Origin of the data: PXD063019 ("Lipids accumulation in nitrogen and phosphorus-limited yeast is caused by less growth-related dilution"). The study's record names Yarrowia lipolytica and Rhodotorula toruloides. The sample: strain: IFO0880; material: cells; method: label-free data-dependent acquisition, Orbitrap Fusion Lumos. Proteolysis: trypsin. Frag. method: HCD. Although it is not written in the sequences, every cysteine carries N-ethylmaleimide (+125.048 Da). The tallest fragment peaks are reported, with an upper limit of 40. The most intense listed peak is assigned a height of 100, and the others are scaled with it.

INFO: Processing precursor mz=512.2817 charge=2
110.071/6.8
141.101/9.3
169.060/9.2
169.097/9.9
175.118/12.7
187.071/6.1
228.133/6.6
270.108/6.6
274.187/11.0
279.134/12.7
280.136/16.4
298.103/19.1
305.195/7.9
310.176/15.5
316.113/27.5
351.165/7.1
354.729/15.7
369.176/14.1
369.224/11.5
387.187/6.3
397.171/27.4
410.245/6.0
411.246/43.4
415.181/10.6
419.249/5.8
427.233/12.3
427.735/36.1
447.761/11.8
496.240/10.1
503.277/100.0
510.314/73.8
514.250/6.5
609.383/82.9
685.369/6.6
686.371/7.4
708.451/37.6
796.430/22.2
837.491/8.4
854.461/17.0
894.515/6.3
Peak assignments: {"175.12": "y1", "274.19": "y2", "411.25": "y3", "510.31": "y4", "609.38": "y5", "305.20": "y5(2+)", "708.45": "y6", "354.73": "y6(2+)", "837.49": "y7", "419.25": "y7(2+)", "894.52": "y8", "447.76": "y8(2+)", "187.07": "b2", "316.11": "b3", "415.18": "b4", "514.25": "b5", "410.25": "y7-H2O(2+)", "169.06": "b2-H2O", "298.10": "b3-H2O", "397.17": "b4-H2O", "496.24": "b5-H2O", "387.19": "a4", "503.28": "p-H2O(2+)", "110.07": "immonium H"}
Putative peptide: EGEVVVHVR (0.99)
Theoretical neutral mass: 1022.5509 Da
Backbone bonds with an ion: 8 of 8
Order not fixed by the main ion series: none